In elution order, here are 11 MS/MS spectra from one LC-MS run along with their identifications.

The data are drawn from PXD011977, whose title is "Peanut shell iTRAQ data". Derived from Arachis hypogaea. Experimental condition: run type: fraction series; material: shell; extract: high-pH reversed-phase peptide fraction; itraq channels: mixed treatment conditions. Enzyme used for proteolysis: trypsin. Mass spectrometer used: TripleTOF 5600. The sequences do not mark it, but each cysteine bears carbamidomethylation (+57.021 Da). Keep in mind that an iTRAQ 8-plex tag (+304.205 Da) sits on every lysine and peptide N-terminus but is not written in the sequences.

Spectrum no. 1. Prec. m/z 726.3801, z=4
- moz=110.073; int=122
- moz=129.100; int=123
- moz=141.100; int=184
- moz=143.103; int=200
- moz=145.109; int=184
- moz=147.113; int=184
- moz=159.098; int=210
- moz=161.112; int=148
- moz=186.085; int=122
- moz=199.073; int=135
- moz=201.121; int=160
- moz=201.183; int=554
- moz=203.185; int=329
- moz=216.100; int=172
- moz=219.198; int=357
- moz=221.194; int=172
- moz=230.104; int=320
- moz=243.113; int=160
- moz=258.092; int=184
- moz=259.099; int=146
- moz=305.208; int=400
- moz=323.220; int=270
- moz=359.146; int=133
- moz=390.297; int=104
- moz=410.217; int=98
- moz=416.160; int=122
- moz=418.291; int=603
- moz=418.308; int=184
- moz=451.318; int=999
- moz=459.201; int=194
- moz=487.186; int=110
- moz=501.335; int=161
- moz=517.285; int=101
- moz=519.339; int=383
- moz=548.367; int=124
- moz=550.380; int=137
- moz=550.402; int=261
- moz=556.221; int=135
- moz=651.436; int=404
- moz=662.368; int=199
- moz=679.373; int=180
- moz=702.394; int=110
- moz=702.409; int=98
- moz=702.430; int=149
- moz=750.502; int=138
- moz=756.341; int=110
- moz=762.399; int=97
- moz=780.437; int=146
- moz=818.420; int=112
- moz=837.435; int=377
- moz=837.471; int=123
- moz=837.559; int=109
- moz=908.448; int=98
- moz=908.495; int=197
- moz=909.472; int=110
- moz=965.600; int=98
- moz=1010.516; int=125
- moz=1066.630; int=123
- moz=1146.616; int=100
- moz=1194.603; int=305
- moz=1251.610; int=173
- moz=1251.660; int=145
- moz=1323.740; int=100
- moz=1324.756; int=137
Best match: ITCTGATNAGVTQPCTGASVTVK
Reliability: 99%
PTMs: only the fixed ones
Formula: C107[13C]14H208N34[15N]2O41S2
Matched intensity: 41%
Bond coverage: 15 of 22
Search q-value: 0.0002
Assignments: GAS internal 216.100, a1 390.297, PCTG internal 416.160, b1 418.291, y1 451.318, b2-18 501.335, b2 519.339, y2 550.380, y3 651.436, y10^2 662.368, b3 679.373, y4 750.502, b4-18 762.399, b4 780.437, b5 837.435, b6 908.495, y7 965.600, y8 1066.630, b9 1194.603, b10 1251.610, y10 1323.740

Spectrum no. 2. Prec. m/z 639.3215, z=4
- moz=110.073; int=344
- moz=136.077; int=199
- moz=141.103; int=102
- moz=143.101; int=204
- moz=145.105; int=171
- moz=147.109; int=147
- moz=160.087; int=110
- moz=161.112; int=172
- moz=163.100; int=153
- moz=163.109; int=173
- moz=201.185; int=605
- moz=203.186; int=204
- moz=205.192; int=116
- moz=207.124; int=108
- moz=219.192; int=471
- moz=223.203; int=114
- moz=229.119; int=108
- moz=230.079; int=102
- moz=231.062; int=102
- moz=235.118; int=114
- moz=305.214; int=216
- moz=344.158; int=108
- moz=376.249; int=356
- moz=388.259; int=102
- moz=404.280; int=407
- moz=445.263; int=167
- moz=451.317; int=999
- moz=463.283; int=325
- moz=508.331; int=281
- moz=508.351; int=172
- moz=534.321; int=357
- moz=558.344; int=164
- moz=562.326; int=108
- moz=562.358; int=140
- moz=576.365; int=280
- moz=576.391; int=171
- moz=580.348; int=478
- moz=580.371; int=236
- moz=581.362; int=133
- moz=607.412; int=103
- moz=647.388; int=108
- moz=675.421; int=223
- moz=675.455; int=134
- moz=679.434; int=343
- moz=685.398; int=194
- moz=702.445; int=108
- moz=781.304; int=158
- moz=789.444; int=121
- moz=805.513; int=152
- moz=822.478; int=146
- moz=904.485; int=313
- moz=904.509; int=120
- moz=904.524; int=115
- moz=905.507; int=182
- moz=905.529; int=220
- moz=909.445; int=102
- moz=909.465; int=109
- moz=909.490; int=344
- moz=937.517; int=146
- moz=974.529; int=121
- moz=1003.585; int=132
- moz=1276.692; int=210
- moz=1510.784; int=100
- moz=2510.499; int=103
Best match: TQLGGGGSNDNNVVEEVEK
Reliability: 90%
PTMs: only the fixed ones
Formula: C92[13C]14H176N30[15N]2O40
Matched intensity: 19%
Bond coverage: 5 of 18
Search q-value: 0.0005
Protein: RNA helicase (Ahy_B04g071986, A0A444ZM60)
Assignments: cleaved tag 305.214, y1 451.317, b2 534.321, y2-18 562.358, y2 580.371, y3 679.434, y5 937.517

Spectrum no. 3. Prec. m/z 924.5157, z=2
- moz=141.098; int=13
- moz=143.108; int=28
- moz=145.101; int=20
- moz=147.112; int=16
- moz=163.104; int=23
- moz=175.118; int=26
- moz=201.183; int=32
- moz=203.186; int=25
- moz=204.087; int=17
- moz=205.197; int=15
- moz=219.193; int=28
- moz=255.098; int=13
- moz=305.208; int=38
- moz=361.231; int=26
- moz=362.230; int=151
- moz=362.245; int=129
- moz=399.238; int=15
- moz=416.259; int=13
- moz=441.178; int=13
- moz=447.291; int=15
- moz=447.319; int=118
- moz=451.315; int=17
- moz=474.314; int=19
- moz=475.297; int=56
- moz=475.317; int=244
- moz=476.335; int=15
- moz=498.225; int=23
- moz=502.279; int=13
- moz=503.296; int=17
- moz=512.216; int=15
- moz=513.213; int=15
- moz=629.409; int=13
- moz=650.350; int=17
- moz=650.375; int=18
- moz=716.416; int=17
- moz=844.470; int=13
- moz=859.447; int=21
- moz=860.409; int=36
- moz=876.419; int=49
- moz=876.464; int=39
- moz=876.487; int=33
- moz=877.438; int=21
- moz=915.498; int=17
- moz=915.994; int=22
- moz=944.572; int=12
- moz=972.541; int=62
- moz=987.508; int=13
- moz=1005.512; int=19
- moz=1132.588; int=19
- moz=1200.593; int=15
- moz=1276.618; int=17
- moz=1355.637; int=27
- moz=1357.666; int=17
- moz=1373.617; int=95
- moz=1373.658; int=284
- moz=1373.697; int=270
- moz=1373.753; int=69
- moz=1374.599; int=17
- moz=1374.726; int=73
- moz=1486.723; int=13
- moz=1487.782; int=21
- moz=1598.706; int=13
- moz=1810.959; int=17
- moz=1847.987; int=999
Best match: GIPGSGAQPEFSAGIR
Reliability: 99%
PTMs: only the fixed ones
Formula: C74[13C]7H130N23[15N]O25
Matched intensity: 59%
Bond coverage: 10 of 15
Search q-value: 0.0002
Assignments: y1 175.118, b1 362.230, y4-17 399.238, y4 416.259, a2 447.319, b2 475.317, y5 503.296, y6 650.350, b5 716.416, b7 844.470, y8-17 859.447, y8 876.464, precursor-18^2 915.498, precursor-17^2 915.994, b8 972.541, y9-17 987.508, y11 1132.588, y13 1276.618, y14 1373.697, b13-17 1486.723, precursor 1847.987

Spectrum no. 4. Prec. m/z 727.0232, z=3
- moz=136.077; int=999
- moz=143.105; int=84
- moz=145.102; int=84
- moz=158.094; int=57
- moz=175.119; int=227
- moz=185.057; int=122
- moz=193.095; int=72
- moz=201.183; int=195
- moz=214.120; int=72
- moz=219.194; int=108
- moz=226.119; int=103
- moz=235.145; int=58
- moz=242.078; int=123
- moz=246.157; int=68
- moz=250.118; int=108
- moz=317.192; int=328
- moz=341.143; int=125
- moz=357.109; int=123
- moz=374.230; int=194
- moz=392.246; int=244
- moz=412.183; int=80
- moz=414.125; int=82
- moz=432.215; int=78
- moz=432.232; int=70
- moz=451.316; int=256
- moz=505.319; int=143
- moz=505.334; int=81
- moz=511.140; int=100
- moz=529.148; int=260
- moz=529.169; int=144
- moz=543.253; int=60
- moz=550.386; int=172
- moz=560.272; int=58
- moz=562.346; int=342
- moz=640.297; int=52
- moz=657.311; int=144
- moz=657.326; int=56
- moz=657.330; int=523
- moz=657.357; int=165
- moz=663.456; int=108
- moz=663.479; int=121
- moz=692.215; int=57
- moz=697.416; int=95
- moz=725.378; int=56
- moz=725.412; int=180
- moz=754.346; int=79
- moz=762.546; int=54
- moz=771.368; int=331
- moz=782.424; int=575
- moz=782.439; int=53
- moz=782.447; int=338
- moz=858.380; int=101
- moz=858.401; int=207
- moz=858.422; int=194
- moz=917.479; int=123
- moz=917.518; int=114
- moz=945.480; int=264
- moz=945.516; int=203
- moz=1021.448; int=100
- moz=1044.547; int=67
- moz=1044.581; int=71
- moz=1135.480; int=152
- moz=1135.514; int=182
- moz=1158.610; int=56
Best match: SLGYGYVNYSNPQDAAR
Reliability: 99%
PTMs: only the fixed ones
Formula: C89[13C]7H143N26[15N]O31
Matched intensity: 48%
Bond coverage: 16 of 16
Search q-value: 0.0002
Assignments: imm(Y) 136.077, y1-17 158.094, y1 175.119, VN internal 214.120, PQ internal 226.119, y2 246.157, y3 317.192, PQD internal 341.143, b1 392.246, PQDA internal 412.183, y4 432.215, b2 505.334, y5-17 543.253, y5 560.272, b3 562.346, y6-17 640.297, y6 657.330, a4 697.416, b4 725.412, y7-17 754.346, y7 771.368, b5 782.439, y8 858.401, b6 945.516, b7 1044.581, y10 1135.514, b8 1158.610

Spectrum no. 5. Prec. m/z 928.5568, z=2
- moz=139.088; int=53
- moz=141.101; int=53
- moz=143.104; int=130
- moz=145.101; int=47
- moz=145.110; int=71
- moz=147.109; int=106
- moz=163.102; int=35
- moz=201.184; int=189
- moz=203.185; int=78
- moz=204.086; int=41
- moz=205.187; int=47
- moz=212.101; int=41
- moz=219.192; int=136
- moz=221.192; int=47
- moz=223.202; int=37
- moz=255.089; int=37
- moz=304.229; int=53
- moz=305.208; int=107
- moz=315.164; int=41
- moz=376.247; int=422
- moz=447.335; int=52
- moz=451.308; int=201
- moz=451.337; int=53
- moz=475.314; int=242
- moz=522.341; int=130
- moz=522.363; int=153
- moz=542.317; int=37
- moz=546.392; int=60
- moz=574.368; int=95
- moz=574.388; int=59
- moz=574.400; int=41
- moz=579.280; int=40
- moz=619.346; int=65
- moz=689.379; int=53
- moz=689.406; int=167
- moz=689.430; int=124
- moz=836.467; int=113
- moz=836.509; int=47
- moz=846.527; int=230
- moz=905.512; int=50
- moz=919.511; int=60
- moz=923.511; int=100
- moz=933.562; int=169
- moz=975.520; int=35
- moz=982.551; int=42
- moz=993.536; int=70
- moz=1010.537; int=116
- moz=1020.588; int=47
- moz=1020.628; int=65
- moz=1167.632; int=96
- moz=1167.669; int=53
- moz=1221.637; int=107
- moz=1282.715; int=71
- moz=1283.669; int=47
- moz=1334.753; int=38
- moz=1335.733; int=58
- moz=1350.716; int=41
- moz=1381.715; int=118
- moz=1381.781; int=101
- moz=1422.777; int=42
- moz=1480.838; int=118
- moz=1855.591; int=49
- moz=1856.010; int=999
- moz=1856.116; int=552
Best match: AVVDFSSPNIAK
Reliability: 99%
PTMs: only the fixed ones
Formula: C70[13C]14H138N20[15N]2O24
Matched intensity: 36%
Bond coverage: 9 of 11
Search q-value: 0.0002
Assignments: cleaved tag 305.208, b1 376.247, b2 475.314, y2 522.363, a3 546.392, b3 574.388, b4 689.406, b5 836.467, y5 846.527, b6-18 905.512, b6 923.511, y6 933.562, a7 982.551, b7 1010.537, y7 1020.588, y8 1167.669, b9 1221.637, y9 1282.715, y10 1381.781, y11 1480.838

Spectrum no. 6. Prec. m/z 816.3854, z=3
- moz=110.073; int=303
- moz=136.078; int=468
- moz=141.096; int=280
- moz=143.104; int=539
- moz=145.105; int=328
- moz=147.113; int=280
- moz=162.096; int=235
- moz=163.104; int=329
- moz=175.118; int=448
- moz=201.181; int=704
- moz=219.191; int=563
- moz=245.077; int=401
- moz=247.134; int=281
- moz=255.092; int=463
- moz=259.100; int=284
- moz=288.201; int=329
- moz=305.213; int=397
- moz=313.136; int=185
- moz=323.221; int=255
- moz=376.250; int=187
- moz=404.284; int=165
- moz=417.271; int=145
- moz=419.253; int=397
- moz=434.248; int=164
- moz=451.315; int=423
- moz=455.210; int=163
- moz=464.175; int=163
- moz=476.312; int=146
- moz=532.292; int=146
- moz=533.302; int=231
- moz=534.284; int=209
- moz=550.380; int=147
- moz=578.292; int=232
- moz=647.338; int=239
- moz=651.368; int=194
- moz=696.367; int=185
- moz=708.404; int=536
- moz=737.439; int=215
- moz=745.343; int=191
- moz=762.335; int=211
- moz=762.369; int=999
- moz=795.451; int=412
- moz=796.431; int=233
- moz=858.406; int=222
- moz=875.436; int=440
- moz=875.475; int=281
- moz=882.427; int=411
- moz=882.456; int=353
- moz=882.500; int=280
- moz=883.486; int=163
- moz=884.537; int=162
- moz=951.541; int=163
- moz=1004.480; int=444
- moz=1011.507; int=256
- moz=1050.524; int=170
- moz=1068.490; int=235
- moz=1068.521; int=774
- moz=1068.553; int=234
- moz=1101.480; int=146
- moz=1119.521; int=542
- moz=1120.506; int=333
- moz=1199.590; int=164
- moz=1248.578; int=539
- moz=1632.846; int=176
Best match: NNNDLEDEMGESSGSYIIR
Reliability: 99%
PTMs: only the fixed ones
Formula: C93[13C]7H159N28[15N]O40S
Matched intensity: 42%
Bond coverage: 15 of 18
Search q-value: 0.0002
Protein: Sucrose-phosphate synthase (Ahy_B01g055317, A0A445AVX9)
Assignments: imm(Y) 136.078, y1 175.118, y2 288.201, cleaved tag 305.213, b1 419.253, b2 533.302, b3 647.338, y6 708.404, b4-17 745.343, b4 762.369, y7 795.451, b5 875.436, y8 882.456, b6 1004.480, y9 1011.507, y10-18 1050.524, y10 1068.521, b7 1119.521, y11 1199.590, b8 1248.578

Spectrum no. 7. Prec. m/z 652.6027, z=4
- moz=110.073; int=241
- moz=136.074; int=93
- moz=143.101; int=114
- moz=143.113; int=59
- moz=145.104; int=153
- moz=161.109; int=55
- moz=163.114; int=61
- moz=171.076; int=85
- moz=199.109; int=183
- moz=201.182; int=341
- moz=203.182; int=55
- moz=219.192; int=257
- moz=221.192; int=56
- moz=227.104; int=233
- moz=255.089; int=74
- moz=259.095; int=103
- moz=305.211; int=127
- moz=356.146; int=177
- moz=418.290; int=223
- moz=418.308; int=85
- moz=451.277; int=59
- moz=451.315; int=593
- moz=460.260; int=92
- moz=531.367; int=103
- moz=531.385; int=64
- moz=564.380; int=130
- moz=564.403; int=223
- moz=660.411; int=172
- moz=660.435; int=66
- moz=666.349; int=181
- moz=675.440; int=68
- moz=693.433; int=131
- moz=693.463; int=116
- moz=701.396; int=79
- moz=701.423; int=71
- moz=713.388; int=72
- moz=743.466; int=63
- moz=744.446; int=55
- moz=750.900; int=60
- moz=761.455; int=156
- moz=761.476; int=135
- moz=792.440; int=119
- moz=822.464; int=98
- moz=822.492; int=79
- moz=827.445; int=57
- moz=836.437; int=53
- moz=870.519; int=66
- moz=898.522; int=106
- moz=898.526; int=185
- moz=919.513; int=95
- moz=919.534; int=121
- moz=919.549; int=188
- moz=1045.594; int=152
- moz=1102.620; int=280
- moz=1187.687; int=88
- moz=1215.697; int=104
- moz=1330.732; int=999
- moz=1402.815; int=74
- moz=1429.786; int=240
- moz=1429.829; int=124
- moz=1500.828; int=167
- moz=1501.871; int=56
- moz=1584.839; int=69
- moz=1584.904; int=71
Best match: LIETHFGIDVATSPEELK
Reliability: 99%
PTMs: only the fixed ones
Formula: C104[13C]14H191N27[15N]2O36
Matched intensity: 51%
Bond coverage: 16 of 17
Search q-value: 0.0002
Assignments: imm(H) 110.073, cleaved tag 305.211, PEE internal 356.146, b1 418.290, y5-18^2 451.277, y1 451.315, b2 531.385, y2 564.403, b3 660.435, y3-18 675.440, y3 693.433, b4-18 743.466, b4 761.476, b12-18^2 792.440, y4 822.492, b5 898.526, y5 919.534, b6 1045.594, b7 1102.620, b8 1215.697, b9 1330.732, b10 1429.786, b11 1500.828

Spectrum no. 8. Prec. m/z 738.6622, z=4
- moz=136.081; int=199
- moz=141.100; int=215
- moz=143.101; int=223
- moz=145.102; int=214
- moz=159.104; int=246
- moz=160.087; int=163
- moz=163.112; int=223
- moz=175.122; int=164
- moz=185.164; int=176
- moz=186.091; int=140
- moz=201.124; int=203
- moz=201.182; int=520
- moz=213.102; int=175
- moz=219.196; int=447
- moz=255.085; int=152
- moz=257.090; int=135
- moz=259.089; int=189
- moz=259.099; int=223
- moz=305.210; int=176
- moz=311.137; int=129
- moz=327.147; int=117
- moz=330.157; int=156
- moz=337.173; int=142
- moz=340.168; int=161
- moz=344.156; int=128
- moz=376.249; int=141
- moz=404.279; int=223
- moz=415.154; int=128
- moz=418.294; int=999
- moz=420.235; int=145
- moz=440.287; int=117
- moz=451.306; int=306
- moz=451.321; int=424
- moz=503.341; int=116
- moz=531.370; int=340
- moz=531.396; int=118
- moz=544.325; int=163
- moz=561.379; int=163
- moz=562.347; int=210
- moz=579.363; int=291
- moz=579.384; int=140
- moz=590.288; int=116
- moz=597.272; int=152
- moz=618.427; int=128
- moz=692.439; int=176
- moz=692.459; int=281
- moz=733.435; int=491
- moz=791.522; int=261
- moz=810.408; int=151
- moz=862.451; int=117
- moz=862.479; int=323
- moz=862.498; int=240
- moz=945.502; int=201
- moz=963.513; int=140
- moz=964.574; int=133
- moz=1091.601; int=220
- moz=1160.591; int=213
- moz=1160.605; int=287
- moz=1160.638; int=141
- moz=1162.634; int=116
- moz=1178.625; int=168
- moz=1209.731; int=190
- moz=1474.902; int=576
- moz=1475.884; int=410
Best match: LLSDETQSIEQAGLANSVVIQK
Reliability: 99%
PTMs: only the fixed ones
Formula: C114[13C]14H219N33[15N]2O43
Matched intensity: 33%
Bond coverage: 11 of 21
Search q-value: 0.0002
Assignments: cleaved tag 305.210, b1 418.294, VVIQ internal 440.287, y1 451.321, b2 531.370, y2-17 562.347, y2 579.384, y3 692.459, b4 733.435, y4 791.522, b5 862.479, b6-18 945.502, b6 963.513, b7 1091.601, b8-18 1160.605, b8 1178.625

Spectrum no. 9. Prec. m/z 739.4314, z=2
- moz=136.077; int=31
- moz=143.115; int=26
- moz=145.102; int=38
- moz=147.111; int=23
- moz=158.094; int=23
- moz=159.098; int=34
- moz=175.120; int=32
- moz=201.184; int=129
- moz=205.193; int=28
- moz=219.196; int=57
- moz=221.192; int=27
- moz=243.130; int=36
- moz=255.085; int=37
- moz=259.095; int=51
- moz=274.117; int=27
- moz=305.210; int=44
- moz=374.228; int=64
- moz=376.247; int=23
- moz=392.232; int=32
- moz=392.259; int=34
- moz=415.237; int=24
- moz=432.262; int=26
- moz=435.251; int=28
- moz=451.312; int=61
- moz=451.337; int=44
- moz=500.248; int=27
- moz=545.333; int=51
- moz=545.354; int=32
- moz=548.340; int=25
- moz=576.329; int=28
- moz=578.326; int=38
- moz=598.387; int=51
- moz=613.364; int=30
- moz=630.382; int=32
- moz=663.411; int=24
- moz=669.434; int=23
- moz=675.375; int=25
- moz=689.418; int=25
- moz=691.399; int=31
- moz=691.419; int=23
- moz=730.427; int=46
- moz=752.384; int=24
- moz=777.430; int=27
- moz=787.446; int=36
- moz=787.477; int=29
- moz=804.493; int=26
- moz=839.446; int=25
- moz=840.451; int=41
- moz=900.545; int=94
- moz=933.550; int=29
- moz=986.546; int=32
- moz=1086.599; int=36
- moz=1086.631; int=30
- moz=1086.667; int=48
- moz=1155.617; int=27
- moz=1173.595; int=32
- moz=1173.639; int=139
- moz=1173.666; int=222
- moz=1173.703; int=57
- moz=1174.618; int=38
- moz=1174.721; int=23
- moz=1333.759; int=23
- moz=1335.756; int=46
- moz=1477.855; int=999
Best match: SWLLELGLSR
Reliability: 90%
PTMs: only the fixed ones
Formula: C61[13C]7H112N17[15N]O18
Matched intensity: 14%
Bond coverage: 7 of 9
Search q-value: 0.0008
Assignments: y1-17 158.094, y1 175.120, y4-17 415.237, y4 432.262, y5 545.333, b2 578.326, a3 663.411, b3 691.399, precursor-18^2 730.427, y7 787.477, b4 804.493, y8 900.545, b5 933.550, y9 1086.631

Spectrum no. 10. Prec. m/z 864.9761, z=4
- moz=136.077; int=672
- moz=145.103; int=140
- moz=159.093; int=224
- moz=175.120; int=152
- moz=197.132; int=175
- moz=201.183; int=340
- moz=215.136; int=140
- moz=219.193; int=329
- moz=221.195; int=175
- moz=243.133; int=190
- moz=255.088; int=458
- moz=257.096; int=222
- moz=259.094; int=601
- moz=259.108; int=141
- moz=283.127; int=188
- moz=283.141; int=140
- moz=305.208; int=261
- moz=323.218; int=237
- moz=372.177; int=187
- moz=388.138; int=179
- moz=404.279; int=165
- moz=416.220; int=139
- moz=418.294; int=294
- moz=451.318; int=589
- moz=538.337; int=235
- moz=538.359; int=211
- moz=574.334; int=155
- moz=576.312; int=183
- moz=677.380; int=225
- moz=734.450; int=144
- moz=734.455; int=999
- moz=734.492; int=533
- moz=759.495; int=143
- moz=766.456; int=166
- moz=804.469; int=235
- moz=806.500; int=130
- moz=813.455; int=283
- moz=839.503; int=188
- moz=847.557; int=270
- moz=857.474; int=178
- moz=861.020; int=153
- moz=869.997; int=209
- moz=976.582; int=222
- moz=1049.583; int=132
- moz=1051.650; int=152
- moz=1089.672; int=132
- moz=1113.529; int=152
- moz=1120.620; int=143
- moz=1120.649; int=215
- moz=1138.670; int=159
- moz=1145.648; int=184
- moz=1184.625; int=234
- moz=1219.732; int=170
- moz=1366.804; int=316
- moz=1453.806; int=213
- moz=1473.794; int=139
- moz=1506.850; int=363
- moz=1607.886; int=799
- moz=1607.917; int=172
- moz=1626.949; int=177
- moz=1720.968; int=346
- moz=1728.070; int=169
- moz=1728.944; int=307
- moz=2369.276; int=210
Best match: LNLHGIVSVESATLIEEEEIEIPVSK
Reliability: 99%
PTMs: only the fixed ones
Formula: C140[13C]14H258N36[15N]2O50
Matched intensity: 40%
Bond coverage: 14 of 25
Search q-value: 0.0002
Protein: Uncharacterized protein (Ahy_A07g037359, A0A445CIH8)
Assignments: cleaved tag 305.208, IEE internal 372.177, b1 418.294, y1 451.318, y2 538.359, y4 734.455, b13-18^2 804.469, b13^2 813.455, b5 839.503, y5 847.557, b14^2 869.997, y6 976.582, b7 1051.650, y7 1089.672, b8-18 1120.649, b8 1138.670, b19^2 1184.625, b9-18 1219.732, b10 1366.804, b11 1453.806, b12-18 1506.850, b13-18 1607.917, b14-18 1720.968

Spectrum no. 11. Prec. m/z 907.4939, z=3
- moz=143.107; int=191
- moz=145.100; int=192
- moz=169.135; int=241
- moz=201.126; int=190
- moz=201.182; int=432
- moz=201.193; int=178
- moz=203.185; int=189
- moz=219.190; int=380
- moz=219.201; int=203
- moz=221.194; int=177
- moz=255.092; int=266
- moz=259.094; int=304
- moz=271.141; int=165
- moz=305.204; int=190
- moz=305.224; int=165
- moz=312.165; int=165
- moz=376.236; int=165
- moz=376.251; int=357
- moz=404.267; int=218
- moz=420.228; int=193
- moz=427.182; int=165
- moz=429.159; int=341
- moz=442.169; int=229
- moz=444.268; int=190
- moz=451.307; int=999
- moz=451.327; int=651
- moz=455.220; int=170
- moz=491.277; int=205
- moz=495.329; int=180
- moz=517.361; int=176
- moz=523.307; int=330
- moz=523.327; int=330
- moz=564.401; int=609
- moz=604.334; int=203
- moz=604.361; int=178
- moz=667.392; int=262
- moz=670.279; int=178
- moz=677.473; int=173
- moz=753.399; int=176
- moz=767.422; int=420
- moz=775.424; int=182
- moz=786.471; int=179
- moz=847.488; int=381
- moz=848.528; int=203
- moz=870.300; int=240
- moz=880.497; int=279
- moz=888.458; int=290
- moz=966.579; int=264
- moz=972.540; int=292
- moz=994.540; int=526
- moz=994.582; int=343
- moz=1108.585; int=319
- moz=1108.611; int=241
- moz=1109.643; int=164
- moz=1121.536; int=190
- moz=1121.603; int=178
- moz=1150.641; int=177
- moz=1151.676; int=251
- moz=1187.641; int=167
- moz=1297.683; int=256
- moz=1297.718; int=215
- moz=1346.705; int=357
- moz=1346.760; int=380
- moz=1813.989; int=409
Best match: DALYLIDIGQNDIADSFTK
Reliability: 90%
PTMs: only the fixed ones
Formula: C108[13C]14H194N28[15N]2O39
Matched intensity: 16%
Bond coverage: 8 of 18
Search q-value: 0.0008
Assignments: y1 451.327, b2 491.277, b3 604.361, b4 767.422, y4 786.471, b5 880.497, y6 972.540, b7 1108.611, y9-17 1297.683